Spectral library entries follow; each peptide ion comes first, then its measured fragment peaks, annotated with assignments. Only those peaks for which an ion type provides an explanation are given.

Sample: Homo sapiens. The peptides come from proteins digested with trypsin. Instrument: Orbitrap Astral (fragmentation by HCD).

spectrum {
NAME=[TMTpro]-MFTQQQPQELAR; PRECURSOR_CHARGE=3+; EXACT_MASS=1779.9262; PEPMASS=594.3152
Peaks
(120.081) 191 = immonium F
(175.118) 259 = y(1)
(229.130) 113 = y(2)-NH3
(246.155) 207 = y(2)
(305.215) 131 = intact tag
(337.149) 93 = int PQE-H2O
(348.686) 204 = y(6)-NH3++
(355.160) 197 = int PQE
(357.198) 129 = y(6)++
(359.240) 86 = y(3)
(408.260) 210 = a(1)
(412.224) 192 = y(7)-H2O++
(436.256) 566 = b(1)
(468.245) 102 = int PQEL
(485.266) 190 = y(8)++
(488.284) 194 = y(4)
(555.326) 147 = a(2)
(583.323) 519 = b(2)
(588.311) 91 = parent-H2O+++
(666.369) 330 = b(3)-H2O
(684.372) 299 = b(3)
(696.362) 83 = y(6)-NH3
(713.394) 999 = y(6)
(812.433) 114 = b(4)
(824.422) 120 = y(7)-NH3
(841.454) 85 = y(7)
(1068.541) 95 = b(6)
}
Match confidence: confident, 99%

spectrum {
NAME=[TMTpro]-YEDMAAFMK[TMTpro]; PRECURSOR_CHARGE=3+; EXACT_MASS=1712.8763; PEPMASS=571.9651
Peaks
(120.080) 999 = immonium F
(136.075) 67 = immonium Y
(191.119) 76 = int AF-CO
(219.113) 78 = int AF
(305.214) 122 = intact tag
(451.319) 770 = y(1)
(468.279) 64 = b(1)
(569.328) 47 = a(2)
(582.358) 776 = y(2)
(597.317) 111 = b(2)
(694.332) 65 = b(3)-H2O
(712.345) 970 = b(3)
(729.433) 238 = y(3)
(800.462) 111 = y(4)
(843.388) 482 = b(4)
(914.423) 252 = b(5)
(985.455) 406 = b(6)
}
Match confidence: confident, 99%